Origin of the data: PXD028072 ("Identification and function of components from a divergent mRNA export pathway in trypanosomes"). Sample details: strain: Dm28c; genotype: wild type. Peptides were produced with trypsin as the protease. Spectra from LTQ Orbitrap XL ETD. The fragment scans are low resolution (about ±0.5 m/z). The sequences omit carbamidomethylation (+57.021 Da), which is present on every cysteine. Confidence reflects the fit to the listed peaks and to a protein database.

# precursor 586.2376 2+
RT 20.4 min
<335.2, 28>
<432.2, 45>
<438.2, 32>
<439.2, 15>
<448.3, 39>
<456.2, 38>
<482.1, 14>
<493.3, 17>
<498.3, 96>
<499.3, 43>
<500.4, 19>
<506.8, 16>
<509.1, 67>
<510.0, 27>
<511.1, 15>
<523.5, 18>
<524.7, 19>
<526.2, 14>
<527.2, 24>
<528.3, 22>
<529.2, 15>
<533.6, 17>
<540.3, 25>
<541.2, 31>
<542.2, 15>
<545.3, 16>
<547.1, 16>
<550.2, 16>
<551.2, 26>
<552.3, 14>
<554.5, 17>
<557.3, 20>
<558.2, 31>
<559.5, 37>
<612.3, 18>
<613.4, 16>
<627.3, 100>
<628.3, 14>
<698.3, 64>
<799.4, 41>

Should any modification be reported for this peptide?
Modifications to report: none.

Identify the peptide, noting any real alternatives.
1) ENETAEYCR 0.99

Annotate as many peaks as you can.
y2	335.2
y3	498.3
y4	627.3
y5	698.3
y6	799.4
b5	545.3
b4-H2O	456.2
b5-H2O	527.2
y3 isotope	499.3
y4 isotope	628.3

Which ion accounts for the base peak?
m/z 627.3: y4, the last 4 residues (EYCR), charge 1+.

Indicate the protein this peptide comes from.
Elongation factor 1-gamma (P34715), residues 40 to 48 (shared; other genes: 12).

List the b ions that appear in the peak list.
b5.

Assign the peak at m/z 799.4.
That peak, m/z 799.4, is y6: the last 6 residues (TAEYCR), charge 1+.